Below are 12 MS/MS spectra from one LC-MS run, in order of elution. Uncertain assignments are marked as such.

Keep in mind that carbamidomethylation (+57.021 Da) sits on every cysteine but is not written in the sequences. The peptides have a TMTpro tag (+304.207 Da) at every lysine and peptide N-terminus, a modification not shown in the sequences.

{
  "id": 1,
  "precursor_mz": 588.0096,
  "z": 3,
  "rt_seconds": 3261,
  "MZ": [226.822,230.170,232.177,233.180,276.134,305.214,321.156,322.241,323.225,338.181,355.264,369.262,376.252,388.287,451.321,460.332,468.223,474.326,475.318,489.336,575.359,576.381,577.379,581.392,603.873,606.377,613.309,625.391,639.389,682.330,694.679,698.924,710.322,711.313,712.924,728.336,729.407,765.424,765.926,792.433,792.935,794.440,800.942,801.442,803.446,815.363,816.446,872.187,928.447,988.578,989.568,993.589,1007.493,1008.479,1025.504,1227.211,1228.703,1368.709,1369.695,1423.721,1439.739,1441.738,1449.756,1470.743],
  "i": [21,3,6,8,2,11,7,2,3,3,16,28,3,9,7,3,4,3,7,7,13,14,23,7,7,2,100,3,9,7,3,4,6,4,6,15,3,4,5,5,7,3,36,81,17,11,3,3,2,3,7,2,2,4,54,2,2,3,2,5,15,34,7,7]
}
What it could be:
* KPISN[Deamidated]GAFYR | almost certain
Calculated mass: 1761.0071 Da; Order not shown by the fragments: Y9-R10
Ions assigned: 613.309: y5 | 1025.504: y9 | 369.262: b1 2+ | 728.336: y6 | 575.359: b5 2+ | 815.363: y7 | 305.214: tag ion | 639.389: b7 2+ | 603.873: b6 2+ | 321.156: y2-NH3 | 712.924: b8 2+ | 711.313: y6-NH3 | 468.223: y3-NH3 | 1008.479: y9-NH3 | 474.326: b3 2+ | 338.181: y2 | 1007.493: y9-H2O | 928.447: y8 | 276.134: int. GAF

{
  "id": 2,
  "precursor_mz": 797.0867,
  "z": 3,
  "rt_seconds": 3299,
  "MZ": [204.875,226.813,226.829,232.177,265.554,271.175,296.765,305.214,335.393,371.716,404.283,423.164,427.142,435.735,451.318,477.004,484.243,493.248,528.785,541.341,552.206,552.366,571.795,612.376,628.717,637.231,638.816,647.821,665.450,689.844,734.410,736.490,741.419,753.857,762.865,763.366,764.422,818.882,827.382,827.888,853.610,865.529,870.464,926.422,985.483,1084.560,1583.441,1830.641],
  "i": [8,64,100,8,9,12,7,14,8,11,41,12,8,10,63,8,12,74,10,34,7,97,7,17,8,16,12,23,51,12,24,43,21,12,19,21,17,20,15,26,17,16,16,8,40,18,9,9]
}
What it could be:
* VHAEEDVGH[Oxidation]TEEALTK | more likely than not
Ions assigned: 552.366: y2 | 493.248: b6 2+ | 451.318: y1 | 665.450: y3 | 736.490: y4 | 404.283: b1 | 985.483: b6 | 541.341: b2 | 827.888: b12 2+ M+1 | 647.821: b9 2+ | 741.419: b4 | 763.366: b11 2+ M+1 | 762.865: b11 2+ | 1084.560: b7 | 612.376: b3 | 865.529: y5 | 870.464: b5 | 827.382: b12 2+ | 305.214: tag ion | 271.175: b2 2+ | 484.243: b6-H2O 2+ | 753.857: b11-H2O 2+ | 638.816: b9-H2O 2+ | 435.735: b5 2+

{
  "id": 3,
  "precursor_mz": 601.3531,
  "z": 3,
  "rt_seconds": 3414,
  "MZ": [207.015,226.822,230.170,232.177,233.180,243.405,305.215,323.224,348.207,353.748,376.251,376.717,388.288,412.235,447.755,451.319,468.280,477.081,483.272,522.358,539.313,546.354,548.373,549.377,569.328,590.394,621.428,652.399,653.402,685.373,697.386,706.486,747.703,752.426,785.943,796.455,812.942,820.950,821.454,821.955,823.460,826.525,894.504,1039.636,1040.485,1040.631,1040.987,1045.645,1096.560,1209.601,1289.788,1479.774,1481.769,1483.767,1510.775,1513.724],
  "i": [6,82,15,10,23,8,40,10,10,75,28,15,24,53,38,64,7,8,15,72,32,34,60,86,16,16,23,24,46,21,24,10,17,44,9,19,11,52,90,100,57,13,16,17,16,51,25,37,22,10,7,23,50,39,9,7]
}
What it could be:
* YLGGGAAAGSAVAK picked at isotope +1 | almost certain
Calculated mass: 1800.0391 Da; Order not shown by the fragments: L2-G5, A8-A11
Ions assigned: 522.358: y2 | 451.319: y1 | 823.460: b6 | 752.426: b5 | 305.215: tag ion | 621.428: y3 | 894.504: b7 | 468.280: b1

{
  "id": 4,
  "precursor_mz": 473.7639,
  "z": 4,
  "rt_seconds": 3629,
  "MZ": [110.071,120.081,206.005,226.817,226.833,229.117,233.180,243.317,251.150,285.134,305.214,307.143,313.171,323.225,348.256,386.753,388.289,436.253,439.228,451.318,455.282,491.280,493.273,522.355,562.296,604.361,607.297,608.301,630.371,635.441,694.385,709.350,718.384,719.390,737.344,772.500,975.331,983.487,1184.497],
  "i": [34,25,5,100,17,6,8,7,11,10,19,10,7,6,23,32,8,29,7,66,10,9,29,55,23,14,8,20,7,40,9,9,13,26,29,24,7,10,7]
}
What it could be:
* MGS[Formyl]EVFHHLAK | highly likely
Calculated mass: 1891.0271 Da; Order not shown by the fragments: V5-F6
Ions assigned: 451.318: y1 | 522.355: y2 | 635.441: y3 | 110.071: imm H | 386.753: y4 2+ | 737.344: b4 | 493.273: b2 | 436.253: b1 | 120.081: imm F | 772.500: y4 | 608.301: b3 | 305.214: tag ion | 251.150: int. HL | 285.134: int. FH | 983.487: b6 | 455.282: y5 2+ | 709.350: a4 | 229.117: int. EV

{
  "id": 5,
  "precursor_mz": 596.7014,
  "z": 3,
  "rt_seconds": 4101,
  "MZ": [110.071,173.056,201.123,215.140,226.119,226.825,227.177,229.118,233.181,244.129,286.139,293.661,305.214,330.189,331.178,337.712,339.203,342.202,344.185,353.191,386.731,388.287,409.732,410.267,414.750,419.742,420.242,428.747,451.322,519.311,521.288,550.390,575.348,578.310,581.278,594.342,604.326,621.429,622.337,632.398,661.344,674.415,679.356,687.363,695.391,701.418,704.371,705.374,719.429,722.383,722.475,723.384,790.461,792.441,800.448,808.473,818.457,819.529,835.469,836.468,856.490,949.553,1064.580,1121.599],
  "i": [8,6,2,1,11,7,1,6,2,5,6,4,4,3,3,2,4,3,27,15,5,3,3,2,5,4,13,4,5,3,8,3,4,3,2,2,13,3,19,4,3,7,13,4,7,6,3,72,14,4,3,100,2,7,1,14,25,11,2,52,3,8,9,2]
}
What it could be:
* VDLSHIPTAVK | highly likely
Calculated mass: 1787.0802 Da; Termini: one end was not made by the enzyme; Order not shown by the fragments: V1-D2
Ions assigned: 719.429: b4 | 819.529: y5 | 110.071: imm H | 701.418: b4-H2O | 451.322: y1 | 428.747: b5 2+ | 419.742: b5-H2O 2+ | 632.398: b3 | 305.214: tag ion | 621.429: y3 | 856.490: b5 | 550.390: y2 | 722.475: y4 | 519.311: b2 | 410.267: y5 2+

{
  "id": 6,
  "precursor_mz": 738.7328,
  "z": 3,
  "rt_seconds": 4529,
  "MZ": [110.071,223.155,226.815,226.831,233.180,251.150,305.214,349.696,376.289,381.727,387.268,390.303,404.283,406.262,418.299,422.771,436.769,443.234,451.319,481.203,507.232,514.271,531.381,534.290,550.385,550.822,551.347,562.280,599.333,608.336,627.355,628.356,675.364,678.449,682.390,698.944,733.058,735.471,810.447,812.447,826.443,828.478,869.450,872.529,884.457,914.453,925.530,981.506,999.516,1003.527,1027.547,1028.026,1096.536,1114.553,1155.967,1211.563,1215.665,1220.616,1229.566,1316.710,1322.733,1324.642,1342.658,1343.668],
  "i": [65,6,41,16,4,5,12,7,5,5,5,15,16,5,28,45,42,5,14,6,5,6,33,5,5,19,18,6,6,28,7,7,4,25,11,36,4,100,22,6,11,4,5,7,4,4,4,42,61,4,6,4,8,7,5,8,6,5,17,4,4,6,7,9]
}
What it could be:
* ILFGHLDDP[Oxidation]QNQELVR | more likely than not
Ions assigned: 735.471: b4 | 110.071: imm H | 999.516: y8 | 436.769: b5 2+ | 981.506: y8-H2O | 531.381: b2 | 608.336: b8 2+ | 418.299: b1 | 678.449: b3 | 550.822: b7 2+ | 1229.566: y10 | 390.303: a1 | 305.214: tag ion | 1343.668: y11 M+1 | 1096.536: y9-H2O | 1211.563: y10-H2O | 1342.658: y11 | 1114.553: y9 | 872.529: b5 | 223.155: int. HL-CO | 481.203: int. HLDD | 1215.665: b8 | 599.333: b8-H2O 2+ | 1324.642: y11-H2O | 387.268: y3 | 869.450: y7-NH3 | 251.150: int. HL | 733.058: precursor-NH3 3+ | 914.453: b13 2+

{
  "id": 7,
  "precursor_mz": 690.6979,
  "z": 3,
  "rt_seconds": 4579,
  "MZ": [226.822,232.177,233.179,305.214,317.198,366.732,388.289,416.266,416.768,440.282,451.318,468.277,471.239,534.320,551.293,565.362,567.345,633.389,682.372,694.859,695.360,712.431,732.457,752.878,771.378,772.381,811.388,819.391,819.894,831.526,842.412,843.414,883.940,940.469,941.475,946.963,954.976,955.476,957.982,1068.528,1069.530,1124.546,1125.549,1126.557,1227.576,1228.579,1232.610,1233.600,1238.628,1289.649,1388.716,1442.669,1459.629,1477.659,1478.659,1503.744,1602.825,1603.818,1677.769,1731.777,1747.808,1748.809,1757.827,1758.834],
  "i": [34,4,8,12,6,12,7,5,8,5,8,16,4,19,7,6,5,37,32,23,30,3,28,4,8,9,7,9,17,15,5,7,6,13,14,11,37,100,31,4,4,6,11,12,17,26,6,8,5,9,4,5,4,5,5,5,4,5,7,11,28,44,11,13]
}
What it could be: none found

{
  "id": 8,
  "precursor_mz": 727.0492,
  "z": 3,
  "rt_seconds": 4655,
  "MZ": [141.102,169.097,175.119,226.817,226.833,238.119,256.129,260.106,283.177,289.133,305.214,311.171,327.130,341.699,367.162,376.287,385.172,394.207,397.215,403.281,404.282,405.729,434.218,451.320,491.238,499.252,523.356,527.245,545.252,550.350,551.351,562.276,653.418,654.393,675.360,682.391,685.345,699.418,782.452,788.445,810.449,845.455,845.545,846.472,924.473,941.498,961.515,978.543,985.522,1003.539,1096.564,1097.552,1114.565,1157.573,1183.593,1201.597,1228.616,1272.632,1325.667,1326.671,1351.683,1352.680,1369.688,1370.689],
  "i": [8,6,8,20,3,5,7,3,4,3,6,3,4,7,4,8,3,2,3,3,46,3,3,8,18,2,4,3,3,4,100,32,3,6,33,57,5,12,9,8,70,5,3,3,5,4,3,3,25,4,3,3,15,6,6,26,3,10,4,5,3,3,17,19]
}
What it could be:
* VFMQPASEGT[Dehydrated]GIIAGGAMR | more likely than not
* VFMQPASE[Dehydrated]GTGIIAGGAMR | less likely
The fragments leave the site open.
Ions assigned, assuming the first: 551.351: b2 | 810.449: b4 | 682.391: b3 | 404.282: b1 | 675.360: y7 | 562.276: y6 | 1201.597: y13 | 985.522: y11 | 1370.689: y15 M+1 | 491.238: y5 | 1369.688: y15 | 1114.565: y12 | 1272.632: y14 | 782.452: a4 | 788.445: y8 | 141.102: int. PA-CO | 175.119: y1 | 376.287: a1 | 256.129: int. PAS | 305.214: tag ion | 169.097: int. PA | 654.393: a3 | 1183.593: y13-H2O | 685.345: y15 2+ | 238.119: int. PAS-H2O | 523.356: a2 | 327.130: int. EGT[Dehydrated]G | 545.252: y6-NH3 | 978.543: b6 | 1352.680: y15-H2O M+1 | 1096.564: y12-H2O | 434.218: y4 | 961.515: b6-NH3 | 1351.683: y15-H2O | 385.172: int. PASE | 311.171: int. GT[Dehydrated]GI | 260.106: int. MQ | 289.133: y2-NH3

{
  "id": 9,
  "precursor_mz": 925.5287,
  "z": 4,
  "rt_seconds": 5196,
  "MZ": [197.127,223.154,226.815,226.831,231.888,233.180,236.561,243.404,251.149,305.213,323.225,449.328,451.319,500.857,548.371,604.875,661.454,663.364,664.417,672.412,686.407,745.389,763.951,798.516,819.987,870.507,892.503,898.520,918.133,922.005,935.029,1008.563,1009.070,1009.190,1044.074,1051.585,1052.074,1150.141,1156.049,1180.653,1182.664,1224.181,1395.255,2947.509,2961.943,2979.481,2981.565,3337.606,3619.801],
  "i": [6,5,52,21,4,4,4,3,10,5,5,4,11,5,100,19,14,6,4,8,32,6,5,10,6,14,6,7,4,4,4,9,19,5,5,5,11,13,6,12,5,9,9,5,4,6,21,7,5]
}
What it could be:
* EQTIKYPGLTFESPVFVN[Deamidated]GAIHLPK | highly likely
Calculated mass: 3698.0905 Da; Order not shown by the fragments: E1-T3, I4-K5, P7-L9, F11-E12, P14-V15, F16-I21
Ions assigned: 548.371: y2 | 686.407: b6 2+ | 604.875: b5 2+ | 1009.070: b12 2+ M+1 | 661.454: y3 | 870.507: b10 2+ | 1150.141: b15 2+ | 451.319: y1 | 1052.074: b13 2+ | 251.149: int. IH | 798.516: y4 | 1008.563: b12 2+ | 819.987: b9 2+ | 663.364: b3 | 197.127: int. PV | 223.154: int. IH-CO | 305.213: tag ion | 935.029: b11-H2O 2+

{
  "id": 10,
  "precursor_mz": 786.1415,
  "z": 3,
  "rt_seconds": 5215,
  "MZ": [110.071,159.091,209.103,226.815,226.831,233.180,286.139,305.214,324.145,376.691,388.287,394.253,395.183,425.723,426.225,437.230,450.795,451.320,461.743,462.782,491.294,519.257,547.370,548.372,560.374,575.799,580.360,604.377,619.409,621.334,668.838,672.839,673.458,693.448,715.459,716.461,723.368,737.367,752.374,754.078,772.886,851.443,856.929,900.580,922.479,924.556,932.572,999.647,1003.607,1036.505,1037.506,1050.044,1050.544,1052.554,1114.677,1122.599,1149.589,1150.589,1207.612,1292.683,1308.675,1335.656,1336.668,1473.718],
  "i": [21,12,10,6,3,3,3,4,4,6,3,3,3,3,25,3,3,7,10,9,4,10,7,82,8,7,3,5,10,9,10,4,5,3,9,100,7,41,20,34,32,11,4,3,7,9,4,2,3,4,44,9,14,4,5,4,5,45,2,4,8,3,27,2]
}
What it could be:
* ALAINLVDPAAAGT[Dehydrated]VIEK | less likely
Ions assigned: 560.374: b3 | 451.320: y1 | 673.458: b4 | 1114.677: b8 | 932.572: y6 | 305.214: tag ion | 1003.607: y7 | 900.580: b6 | 580.360: y2 | 693.448: y3 | 999.647: b7

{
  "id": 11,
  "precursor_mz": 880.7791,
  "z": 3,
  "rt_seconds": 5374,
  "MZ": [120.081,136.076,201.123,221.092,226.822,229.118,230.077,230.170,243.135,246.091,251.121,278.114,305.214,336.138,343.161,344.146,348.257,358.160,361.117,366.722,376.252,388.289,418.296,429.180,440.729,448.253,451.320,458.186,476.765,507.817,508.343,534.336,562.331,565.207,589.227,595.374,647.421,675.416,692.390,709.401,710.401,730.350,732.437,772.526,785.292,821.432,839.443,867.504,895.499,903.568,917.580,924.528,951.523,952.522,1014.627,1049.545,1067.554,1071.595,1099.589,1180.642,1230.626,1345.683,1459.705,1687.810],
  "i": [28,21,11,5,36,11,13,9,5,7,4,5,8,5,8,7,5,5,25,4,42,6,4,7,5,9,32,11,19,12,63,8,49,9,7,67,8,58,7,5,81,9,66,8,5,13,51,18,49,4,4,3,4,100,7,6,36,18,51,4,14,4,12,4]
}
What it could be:
* AWLGYGFMNDIDLEDSGK picked at isotope +1 | almost certain
Calculated mass: 2638.3234 Da; Order not shown by the fragments: N9-D10
Ions assigned: 952.522: b6 | 710.401: y4 | 595.374: y3 | 732.437: b4 | 508.343: y2 | 675.416: b3 | 839.443: y5 | 1099.589: b7 | 895.499: b5 | 562.331: b2 | 376.252: b1 | 1067.554: y7 | 451.320: y1 | 120.081: imm F | 361.117: int. MND | 136.076: imm Y | 476.765: y6 2+ | 1071.595: a7 | 867.504: a5 | 1230.626: b8 | 821.432: y5-H2O | 230.077: int. ND | 1459.705: b10 | 201.123: int. DI-CO | 458.186: int. NDID | 229.118: int. DI | 647.421: a3 | 534.336: a2 | 305.214: tag ion | 343.161: int. NDI | 692.390: y4-H2O | 344.146: int. DID | 246.091: int. MN | 1049.545: y7-H2O | 278.114: int. GYG | 221.092: int. GY | 243.135: int. LE | 348.257: a1 | 336.138: int. GFM | 358.160: int. DLE | 1687.810: b12 | 1180.642: y8 | 924.528: a6

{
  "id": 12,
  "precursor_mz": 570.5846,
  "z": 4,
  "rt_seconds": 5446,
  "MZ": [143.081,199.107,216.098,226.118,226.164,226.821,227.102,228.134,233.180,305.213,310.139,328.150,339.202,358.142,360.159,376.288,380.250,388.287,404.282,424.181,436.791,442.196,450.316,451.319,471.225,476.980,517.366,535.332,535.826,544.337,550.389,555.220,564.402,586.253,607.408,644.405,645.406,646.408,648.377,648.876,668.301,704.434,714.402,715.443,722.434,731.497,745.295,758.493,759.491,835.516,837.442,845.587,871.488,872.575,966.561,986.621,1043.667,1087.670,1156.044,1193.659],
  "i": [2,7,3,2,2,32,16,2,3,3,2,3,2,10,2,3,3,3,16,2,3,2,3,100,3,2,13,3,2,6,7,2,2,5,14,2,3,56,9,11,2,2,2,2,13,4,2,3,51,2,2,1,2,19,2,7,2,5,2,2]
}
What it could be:
* VLELINTPEMLN[Deamidated]GVK | almost certain
Calculated mass: 2278.3104 Da; Order not shown by the fragments: P8-E9
Ions assigned: 451.319: y1 | 646.408: b3 | 759.491: b4 | 872.575: b5 | 404.282: b1 | 227.102: int. PE | 607.408: y3 | 722.434: y4 | 517.366: b2 | 358.142: int. PEM | 550.389: y2 | 986.621: b6 | 199.107: int. TP | 1087.670: b7 | 586.253: int. PEMLN[Deamidated] | 731.497: a4 | 305.213: tag ion | 376.288: a1 | 328.150: int. TPE | 471.225: int. PEML | 216.098: int. NT | 310.139: int. TPE-H2O | 835.516: y5 | 442.196: int. NTPE | 360.159: int. MLN[Deamidated] | 966.561: y6 | 228.134: int. IN | 226.164: y1 2+

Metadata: Proteolysis was carried out with trypsin. Instrument used: Orbitrap Fusion Lumos.